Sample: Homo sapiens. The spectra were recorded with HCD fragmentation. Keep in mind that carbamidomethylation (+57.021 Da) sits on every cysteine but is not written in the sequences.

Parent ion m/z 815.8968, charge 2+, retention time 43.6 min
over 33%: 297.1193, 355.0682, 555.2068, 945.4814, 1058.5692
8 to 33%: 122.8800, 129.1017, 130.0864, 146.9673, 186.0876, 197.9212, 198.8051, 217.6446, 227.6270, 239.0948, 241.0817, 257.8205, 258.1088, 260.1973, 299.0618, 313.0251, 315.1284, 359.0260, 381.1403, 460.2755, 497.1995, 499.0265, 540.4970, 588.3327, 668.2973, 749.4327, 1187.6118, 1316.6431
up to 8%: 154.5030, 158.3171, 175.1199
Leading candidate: EGQEELEEVQAELK (99%)
Formula: C68H111N17O29
Monoisotopic mass: 1629.7734 Da
Error: +3.5 ppm
Bonds covered: 7 of 13
From protein: Putative divalent cation/proton antiporter TMEM165 (TMEM165, Q9HC07)
Residues: 185-198
Species: Homo sapiens
Observed mass: 1629.779 Da
Fragment ions:
129.1017: y1-H2O
130.0864: y1-NH3
186.0876: GQ internal
258.1088: QE internal
260.1973: y2
297.1193: b3-H2O
315.1284: b3
460.2755: y4
555.2068: b5-H2O
588.3327: y5
945.4814: y8
1058.5692: y9
1187.6118: y10
1316.6431: y11